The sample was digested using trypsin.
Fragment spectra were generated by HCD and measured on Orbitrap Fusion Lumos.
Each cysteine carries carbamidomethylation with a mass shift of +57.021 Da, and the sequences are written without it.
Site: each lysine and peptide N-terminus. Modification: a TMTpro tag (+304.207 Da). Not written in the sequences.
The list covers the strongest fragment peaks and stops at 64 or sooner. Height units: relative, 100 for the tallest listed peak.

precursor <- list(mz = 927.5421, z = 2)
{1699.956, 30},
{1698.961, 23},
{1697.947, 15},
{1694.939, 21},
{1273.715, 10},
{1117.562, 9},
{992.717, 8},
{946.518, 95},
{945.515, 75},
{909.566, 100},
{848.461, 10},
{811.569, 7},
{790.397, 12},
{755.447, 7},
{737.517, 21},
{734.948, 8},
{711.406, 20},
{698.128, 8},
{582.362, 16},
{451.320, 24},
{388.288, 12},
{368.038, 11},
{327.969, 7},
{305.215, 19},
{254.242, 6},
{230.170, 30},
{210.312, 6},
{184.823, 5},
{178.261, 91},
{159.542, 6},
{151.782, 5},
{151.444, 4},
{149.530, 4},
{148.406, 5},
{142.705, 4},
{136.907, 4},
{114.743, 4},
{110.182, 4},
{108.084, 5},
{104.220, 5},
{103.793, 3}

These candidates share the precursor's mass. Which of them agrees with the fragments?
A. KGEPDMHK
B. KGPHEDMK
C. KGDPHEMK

Choose C, KGDPHEMK. b and y ion matches: 3 for A, 4 for B and 8 for C.

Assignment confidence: 99%
Matched peaks:
ion	m/z
y(1)	451.320
y(2)	582.362
y(3)	711.406
y(4)	848.461
y(5)	945.515
y(7)	1117.562
b(1)	737.517
b(3)	909.566
intact tag	305.215